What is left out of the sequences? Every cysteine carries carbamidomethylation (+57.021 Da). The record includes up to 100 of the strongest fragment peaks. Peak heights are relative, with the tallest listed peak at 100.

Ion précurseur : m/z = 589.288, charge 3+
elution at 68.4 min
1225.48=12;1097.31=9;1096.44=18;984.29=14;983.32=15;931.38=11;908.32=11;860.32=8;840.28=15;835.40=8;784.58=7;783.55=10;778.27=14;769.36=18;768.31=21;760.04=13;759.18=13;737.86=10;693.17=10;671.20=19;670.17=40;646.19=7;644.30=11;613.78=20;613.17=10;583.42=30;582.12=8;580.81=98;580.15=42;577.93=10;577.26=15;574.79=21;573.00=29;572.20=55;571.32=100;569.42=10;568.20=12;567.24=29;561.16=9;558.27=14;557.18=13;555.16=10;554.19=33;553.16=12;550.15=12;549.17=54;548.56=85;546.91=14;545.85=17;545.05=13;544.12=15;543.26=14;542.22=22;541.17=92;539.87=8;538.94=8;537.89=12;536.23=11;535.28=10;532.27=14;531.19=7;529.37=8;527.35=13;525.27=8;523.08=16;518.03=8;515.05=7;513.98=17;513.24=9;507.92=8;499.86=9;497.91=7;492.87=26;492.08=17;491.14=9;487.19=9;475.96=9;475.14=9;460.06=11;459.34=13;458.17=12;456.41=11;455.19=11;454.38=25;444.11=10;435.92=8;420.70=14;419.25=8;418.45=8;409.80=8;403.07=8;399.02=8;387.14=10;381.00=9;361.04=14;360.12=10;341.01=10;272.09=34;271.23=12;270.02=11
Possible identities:
- (+26)-ADQIQWSAGIEPGDPR (likely, 80%)
Ions assigned:
mz,ion
272.09,y2
387.14,y3
444.11,y4
541.17,y5
271.23,y5++
670.17,y6
840.28,y8
420.70,y8++
456.41,y9++
499.86,y10++
341.01,b3
582.12,b5
768.31,b6
983.32,b9
492.08,b9++
1096.44,b10
548.56,b10++
1225.48,b11
613.17,b11++
908.32,b8-H2O
554.19,a5
583.42,precursor-H2O+++
542.22,y5 iso1
671.20,y6 iso1
1097.31,b10 iso1

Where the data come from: The sample analysed here came from Escherichia coli. The study asks how formylation or acetylation of initiator methionines affects their oxidation and their enzymatic reduction by methionine sulfoxide reductases. These two runs appear to be in vitro assays of a formylated MobB N-terminal substrate reduced by MsrA or by MsrB. Sample details: method: C18 nanoLC, Orbitrap Fusion Lumos, positive mode, DDA CID. Cleavage enzyme: trypsin. Fragmentation by CID. Fragment tolerance: 0.5 m/z.